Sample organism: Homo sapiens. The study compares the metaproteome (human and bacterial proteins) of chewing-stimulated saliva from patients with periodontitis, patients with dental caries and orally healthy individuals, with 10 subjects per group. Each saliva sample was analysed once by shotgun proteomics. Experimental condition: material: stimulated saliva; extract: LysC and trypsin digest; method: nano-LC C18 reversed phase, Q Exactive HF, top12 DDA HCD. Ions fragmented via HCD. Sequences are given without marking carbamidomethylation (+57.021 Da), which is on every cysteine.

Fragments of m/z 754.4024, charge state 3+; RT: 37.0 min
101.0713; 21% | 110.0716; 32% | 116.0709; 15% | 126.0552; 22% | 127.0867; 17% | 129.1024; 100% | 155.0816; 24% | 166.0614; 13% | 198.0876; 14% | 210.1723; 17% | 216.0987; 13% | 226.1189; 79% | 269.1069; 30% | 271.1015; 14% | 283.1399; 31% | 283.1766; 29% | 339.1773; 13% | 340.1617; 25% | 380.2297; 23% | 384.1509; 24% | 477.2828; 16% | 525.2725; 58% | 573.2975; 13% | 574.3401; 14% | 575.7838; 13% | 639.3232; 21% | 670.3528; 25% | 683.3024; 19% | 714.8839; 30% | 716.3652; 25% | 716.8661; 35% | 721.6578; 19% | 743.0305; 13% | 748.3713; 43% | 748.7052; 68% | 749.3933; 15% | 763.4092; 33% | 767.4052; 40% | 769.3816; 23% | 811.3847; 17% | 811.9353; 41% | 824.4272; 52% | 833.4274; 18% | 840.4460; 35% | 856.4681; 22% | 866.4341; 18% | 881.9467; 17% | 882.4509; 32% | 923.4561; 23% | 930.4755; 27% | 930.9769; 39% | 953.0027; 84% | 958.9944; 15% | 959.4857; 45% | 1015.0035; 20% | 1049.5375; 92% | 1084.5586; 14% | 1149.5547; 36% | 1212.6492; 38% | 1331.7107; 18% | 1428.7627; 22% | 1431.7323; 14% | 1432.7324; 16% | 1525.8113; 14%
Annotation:
101.0713 → Imm-Q
127.0867 → internal GP-CO
129.1024 → y1-H2O
155.0816 → internal GP
226.1189 → internal PQ
283.1399 → b6-NH3++
283.1766 → internal PGK
339.1773 → b4-H2O
340.1617 → b4-NH3
380.2297 → internal PPGK
477.2828 → internal PPPGK
525.2725 → y11++
573.2975 → y6
639.3232 → b7
670.3528 → y7
714.8839 → y15++
749.3933 → y8-H2O
763.4092 → y16++
767.4052 → y8
811.9353 → y17++
824.4272 → y9
833.4274 → b9
840.4460 → y18++
930.4755 → b10
953.0027 → y20++
1049.5375 → y11
1084.5586 → b12
1212.6492 → b13
1331.7107 → y14
1428.7627 → y15
1525.8113 → y16
Proposed peptides:
- GGNKPQGPPPPGKPQGPPPQGGSK, probability 99%
Mods: none; Calculated mass: 2260.1713 Da; Intensity explained: 58%; Bond coverage: 12 of 23; Protein match: Basic salivary proline-rich protein 2 (PRB2, P02812); Measured neutral mass: 2260.185 Da; Residues the ladder does not order: G1-K4, P5-Q6, P11-G12, P14-Q15, P19-K24